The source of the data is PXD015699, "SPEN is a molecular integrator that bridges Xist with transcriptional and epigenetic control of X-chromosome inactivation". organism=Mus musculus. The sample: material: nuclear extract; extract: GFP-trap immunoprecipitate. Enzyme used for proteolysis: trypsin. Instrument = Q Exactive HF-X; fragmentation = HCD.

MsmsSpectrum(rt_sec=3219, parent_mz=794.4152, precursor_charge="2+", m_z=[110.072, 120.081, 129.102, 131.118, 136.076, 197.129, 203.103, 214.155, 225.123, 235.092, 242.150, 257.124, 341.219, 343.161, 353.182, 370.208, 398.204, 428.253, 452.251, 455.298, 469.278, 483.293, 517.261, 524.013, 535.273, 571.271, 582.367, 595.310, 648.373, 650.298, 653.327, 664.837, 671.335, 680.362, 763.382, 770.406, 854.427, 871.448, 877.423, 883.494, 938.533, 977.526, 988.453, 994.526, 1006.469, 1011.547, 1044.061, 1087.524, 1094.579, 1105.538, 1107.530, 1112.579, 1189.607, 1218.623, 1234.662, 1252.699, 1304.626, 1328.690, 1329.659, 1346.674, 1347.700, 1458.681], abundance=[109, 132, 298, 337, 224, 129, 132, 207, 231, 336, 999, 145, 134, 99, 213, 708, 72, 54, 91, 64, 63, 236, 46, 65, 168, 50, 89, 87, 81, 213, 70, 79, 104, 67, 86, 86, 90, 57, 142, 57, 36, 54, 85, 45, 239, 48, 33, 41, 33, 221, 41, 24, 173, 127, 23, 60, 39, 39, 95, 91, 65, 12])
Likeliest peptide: LQQLVENIDKATTD (99%)
Modifications: none; Formula: C67H114N18O26; Calculated mass: 1586.8152 Da; Share of listed intensity explained: 66%; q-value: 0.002; Species: Mus musculus; Observed mass: 1586.816 Da; Order not fixed by the main ion series: L1-Q2, K10-A11, T13-D14
Peaks accounted for: 203.103: int(TT); 214.155: a2; 225.123: b2-17; 235.092: y2; 242.150: b2; 257.124: int(QQ); 341.219: int(QLV); 343.161: int(VEN); 353.182: b3-17; 370.208: b3; 428.253: int(IDKA); 455.298: a4; 469.278: int(QQLV); 483.293: b4; 517.261: y5-18; 535.273: y5; 582.367: b5; 650.298: y6; 664.837: y12-18^2; 763.382: y7; 877.423: y8; 938.533: b8; 988.453: y9-18; 1006.469: y9; 1087.524: y10-18; 1105.538: y10; 1218.623: y11; 1252.699: b11; 1329.659: y12-17; 1346.674: y12